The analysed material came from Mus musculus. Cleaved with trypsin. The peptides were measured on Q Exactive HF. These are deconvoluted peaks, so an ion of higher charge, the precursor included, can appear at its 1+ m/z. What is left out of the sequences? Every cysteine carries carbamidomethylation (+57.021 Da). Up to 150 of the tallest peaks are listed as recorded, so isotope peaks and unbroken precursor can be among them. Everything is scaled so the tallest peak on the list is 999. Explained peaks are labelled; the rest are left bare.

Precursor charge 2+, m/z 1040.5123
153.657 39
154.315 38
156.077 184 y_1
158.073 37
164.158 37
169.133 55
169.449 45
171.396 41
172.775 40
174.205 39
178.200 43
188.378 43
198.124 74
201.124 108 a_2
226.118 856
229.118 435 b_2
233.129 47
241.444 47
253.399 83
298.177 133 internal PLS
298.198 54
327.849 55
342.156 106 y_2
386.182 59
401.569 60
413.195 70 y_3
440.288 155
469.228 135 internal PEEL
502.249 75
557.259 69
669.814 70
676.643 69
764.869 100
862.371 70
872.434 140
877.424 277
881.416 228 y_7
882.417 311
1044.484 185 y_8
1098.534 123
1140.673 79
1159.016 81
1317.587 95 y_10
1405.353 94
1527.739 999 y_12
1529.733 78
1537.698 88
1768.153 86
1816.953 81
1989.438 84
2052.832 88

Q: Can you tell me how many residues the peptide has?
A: Length: 17 residues.

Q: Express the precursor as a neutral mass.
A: Result 2079.010 Da; calc: (m/z − 1.00728) × 2.

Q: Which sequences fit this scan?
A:
  VEVPQPLSWYPEELAWH (very high)

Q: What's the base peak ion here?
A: The ion at m/z 1527.739 is y_12, corresponding to the last 12 residues (PLSWYPEELAWH), charge 1+.